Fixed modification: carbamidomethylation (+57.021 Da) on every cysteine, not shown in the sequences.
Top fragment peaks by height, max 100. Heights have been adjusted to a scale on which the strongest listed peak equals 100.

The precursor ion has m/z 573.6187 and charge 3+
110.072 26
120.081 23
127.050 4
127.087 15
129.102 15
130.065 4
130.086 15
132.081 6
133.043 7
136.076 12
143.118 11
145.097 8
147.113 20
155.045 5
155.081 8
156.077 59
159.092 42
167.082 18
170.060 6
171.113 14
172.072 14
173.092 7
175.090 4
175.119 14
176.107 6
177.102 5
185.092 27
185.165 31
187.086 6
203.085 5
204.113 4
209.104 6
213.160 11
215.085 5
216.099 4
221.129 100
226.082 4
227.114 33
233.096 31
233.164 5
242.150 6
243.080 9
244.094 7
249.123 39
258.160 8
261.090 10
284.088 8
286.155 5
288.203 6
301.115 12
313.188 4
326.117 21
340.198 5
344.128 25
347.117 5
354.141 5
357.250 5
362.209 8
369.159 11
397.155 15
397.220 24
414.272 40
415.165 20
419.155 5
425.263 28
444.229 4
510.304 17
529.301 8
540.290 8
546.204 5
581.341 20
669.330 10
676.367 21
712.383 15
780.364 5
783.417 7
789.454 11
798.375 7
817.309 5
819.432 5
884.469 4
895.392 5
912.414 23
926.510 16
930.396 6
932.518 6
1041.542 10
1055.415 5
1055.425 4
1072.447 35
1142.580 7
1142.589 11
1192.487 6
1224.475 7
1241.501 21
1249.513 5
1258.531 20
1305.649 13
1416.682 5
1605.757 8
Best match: IGNEYTDHIFDGPLK
Assignment confidence: near certain, 99%
Formula: C78H115N19O25; Calculated mass: 1717.8312 Da; Error: +1.8 ppm; Intensity explained: 23%; Cleavages seen: 12 of 14; Observed mass: 1717.834 Da; Order not shown by the fragments: N3-E4, P13-L14
Assignments:
147.113: y(1)
357.250: y(3)
414.272: y(4)
529.301: y(5)
676.367: y(6)
789.454: y(7)
926.510: y(8)
1041.542: y(9)
1142.580: y(10)
1305.649: y(11)
1605.757: y(14)
171.113: b(2)
930.396: b(8)
129.102: y(1)-H2O
130.086: y(1)-NH3
1416.682: y(12)-H2O
143.118: a(2)
301.115: GNE internal
354.141: TDH internal
110.072: immonium H
120.081: immonium F
136.076: immonium Y

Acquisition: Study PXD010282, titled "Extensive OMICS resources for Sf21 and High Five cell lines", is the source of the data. Organisms in this study: Spodoptera frugiperda and Trichoplusia ni. Digested with trypsin. Fragment m/z values are singly charged equivalents where a charge could be assigned, and as recorded otherwise.